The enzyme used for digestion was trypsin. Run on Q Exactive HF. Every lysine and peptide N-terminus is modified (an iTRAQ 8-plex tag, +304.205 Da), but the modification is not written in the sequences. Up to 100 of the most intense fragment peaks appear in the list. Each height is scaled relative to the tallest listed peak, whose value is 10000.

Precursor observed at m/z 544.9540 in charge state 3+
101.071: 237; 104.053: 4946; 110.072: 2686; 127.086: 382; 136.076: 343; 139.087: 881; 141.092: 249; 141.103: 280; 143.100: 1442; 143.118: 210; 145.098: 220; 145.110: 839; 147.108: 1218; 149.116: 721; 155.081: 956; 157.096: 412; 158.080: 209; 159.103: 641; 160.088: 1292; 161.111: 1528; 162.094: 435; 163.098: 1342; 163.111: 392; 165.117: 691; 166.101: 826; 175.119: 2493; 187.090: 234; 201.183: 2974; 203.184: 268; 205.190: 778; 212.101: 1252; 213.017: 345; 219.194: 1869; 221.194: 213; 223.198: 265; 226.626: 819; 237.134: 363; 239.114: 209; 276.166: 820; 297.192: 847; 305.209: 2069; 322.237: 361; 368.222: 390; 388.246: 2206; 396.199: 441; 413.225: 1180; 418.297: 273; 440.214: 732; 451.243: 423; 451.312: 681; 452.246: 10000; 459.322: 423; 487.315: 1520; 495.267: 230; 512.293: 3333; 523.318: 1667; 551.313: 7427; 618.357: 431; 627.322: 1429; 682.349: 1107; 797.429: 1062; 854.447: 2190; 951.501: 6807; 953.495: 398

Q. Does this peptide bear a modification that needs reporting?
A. Yes. Modification list: oxidation on M1.

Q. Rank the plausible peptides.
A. M(ox)VMPGGIDVHTR
Confidence: 0.99

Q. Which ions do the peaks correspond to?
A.
| m/z | ion |
|---|---|
| 104.053 | imm(M) |
| 110.072 | imm(H) |
| 127.086 | internal PG-CO |
| 155.081 | internal PG |
| 175.119 | y(1) |
| 212.101 | internal PGG |
| 237.134 | internal VH |
| 239.114 | internal HT |
| 276.166 | y(2) |
| 396.199 | y(3)-NH3 |
| 413.225 | y(3) |
| 440.214 | internal PGGID |
| 452.246 | b(1) |
| 487.315 | b(2)-CH4SO |
| 495.267 | y(4)-NH3 |
| 512.293 | y(4) |
| 523.318 | a(2) |
| 551.313 | b(2) |
| 618.357 | b(3)-CH4SO |
| 627.322 | y(5) |
| 682.349 | b(3) |
| 797.429 | y(7) |
| 854.447 | y(8) |
| 951.501 | y(9) |

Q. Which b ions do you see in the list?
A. b1, b2 and b3.

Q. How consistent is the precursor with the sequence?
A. By calculation the m/z is 544.9550, which means an error of -1.8 ppm.